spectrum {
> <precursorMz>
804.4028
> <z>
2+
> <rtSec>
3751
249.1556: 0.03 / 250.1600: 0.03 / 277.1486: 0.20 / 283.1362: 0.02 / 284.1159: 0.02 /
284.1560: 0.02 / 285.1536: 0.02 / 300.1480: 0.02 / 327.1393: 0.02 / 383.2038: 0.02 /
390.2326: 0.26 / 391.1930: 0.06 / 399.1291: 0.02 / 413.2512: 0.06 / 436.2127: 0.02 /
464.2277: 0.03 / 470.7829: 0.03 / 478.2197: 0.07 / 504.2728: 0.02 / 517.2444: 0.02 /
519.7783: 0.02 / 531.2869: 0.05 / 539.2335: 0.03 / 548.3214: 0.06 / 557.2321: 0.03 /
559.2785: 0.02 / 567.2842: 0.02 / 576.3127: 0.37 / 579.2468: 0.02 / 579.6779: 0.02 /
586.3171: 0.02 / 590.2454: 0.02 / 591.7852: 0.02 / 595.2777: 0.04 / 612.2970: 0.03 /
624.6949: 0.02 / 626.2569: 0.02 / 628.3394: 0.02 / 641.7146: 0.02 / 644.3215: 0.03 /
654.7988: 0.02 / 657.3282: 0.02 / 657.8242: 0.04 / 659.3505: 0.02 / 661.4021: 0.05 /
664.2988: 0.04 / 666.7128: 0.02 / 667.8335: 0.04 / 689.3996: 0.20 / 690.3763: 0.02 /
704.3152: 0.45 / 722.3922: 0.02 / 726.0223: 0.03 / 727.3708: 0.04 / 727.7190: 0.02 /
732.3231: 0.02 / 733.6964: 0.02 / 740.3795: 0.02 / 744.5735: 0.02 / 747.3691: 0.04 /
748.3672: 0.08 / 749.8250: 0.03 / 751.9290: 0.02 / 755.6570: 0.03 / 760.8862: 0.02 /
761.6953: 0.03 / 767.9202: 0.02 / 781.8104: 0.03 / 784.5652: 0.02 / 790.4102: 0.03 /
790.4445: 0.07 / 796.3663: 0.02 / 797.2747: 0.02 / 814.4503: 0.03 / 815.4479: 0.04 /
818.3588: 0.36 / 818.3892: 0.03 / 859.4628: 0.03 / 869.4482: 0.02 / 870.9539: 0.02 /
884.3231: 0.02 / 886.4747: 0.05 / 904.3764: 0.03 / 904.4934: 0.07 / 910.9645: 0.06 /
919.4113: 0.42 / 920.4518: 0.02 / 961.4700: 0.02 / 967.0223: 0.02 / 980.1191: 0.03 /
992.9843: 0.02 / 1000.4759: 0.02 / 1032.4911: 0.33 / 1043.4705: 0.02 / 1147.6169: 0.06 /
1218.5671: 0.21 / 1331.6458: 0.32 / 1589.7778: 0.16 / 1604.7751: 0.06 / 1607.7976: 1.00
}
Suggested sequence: LYLWLTNPESSER
Confidence: very strong, 99%
Calculated mass: 1606.7991 Da
Error: -5.0 ppm
Bonds covered: 8 of 12
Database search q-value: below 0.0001
Order not shown by the fragments: L1-Y2, P8-E9, S11-R13
Interpreted peaks: 391.19 y3+ +SER, 478.22 y4+ +S, 704.32 y6+ +PE, 818.36 y7+ +N, 919.41 y8+ +T, 1032.49 y9+ +L, 1218.57 y10+ +W, 1331.65 y11+ +L, 277.15 b2+ +LY, 390.23 b3+ +L, 576.31 b4+ +W, 689.40 b5+ +L, 790.44 b6+ +T, 904.49 b7+ +N, 590.25 y5-NH3+, 657.33 y11-H2O++, 657.82 y11-NH3++, 886.47 b7-H2O+, 249.16 a2+, 548.32 a4+, 661.40 a5+, 1607.80 precursor+, 413.25 int LWL

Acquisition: Digestion protease: trypsin.